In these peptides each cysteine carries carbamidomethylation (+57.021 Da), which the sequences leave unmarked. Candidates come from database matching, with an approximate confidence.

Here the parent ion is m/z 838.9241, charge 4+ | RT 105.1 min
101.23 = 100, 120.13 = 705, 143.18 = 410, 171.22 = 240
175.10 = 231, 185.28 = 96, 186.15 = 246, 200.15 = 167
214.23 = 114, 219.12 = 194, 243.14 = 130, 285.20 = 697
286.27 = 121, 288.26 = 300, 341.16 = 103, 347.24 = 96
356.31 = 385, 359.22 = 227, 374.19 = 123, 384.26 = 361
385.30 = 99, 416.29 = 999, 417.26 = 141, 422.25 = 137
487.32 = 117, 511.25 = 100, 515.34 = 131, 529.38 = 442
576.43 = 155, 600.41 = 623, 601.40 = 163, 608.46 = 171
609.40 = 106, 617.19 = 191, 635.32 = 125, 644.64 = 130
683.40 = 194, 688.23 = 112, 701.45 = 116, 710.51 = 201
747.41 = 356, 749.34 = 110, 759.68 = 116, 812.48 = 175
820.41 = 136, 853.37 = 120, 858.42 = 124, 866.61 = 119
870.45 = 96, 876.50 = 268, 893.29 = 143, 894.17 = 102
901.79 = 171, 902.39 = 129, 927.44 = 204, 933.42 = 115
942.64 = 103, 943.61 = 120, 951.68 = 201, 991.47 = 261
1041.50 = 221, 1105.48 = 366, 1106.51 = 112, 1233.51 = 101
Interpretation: GLNVMQNLLTAHPDVQAVFAQNDEM[Oxidation]ALGALR
Confidence: near certain
Close rivals: none in contention
Precursor mass error: -0.9 ppm; Backbone bonds with an ion: 16 of 30; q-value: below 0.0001; Precursor neutral mass: 3351.667 Da; Stretches of unproven order: G1-L2, Q6-L8, L9-V18, F19-Q21
Assignments:
101.23 = 100 "none", 120.13 = 705 "imm(F)", 143.18 = 410 "a2", 171.22 = 240 "b2"
175.10 = 231 "y1", 185.28 = 96 "none", 186.15 = 246 "none", 200.15 = 167 "none"
214.23 = 114 "none", 219.12 = 194 "none", 243.14 = 130 "none", 285.20 = 697 "b3"
286.27 = 121 "none", 288.26 = 300 "y2", 341.16 = 103 "none", 347.24 = 96 "none"
356.31 = 385 "none", 359.22 = 227 "y3", 374.19 = 123 "none", 384.26 = 361 "b4"
385.30 = 99 "b4 13C", 416.29 = 999 "y4", 417.26 = 141 "y4 13C", 422.25 = 137 "none"
487.32 = 117 "a5", 511.25 = 100 "none", 515.34 = 131 "b5", 529.38 = 442 "y5"
576.43 = 155 "none", 600.41 = 623 "y6", 601.40 = 163 "y6 13C", 608.46 = 171 "none"
609.40 = 106 "none", 617.19 = 191 "none", 635.32 = 125 "none", 644.64 = 130 "none"
683.40 = 194 "none", 688.23 = 112 "none", 701.45 = 116 "none", 710.51 = 201 "none"
747.41 = 356 "y7", 749.34 = 110 "none", 759.68 = 116 "none", 812.48 = 175 "none"
820.41 = 136 "none", 853.37 = 120 "none", 858.42 = 124 "none", 866.61 = 119 "b16++ or y16-H2O++"
870.45 = 96 "b8", 876.50 = 268 "y8", 893.29 = 143 "none", 894.17 = 102 "none"
901.79 = 171 "none", 902.39 = 129 "none", 927.44 = 204 "none", 933.42 = 115 "none"
942.64 = 103 "b18-H2O++", 943.61 = 120 "none", 951.68 = 201 "b18++", 991.47 = 261 "y9"
1041.50 = 221 "none", 1105.48 = 366 "y10", 1106.51 = 112 "y10 13C", 1233.51 = 101 "none"

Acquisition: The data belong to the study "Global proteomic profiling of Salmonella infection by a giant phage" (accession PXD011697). The sample analysed here came from Salmonella phage SPN3US. Conditions of this sample: material: cells; medium: M9CA medium with glucose. Digestion enzyme: trypsin. The instrument was Orbitrap Fusion Lumos. MS2 resolution: low (0.5 m/z tolerance).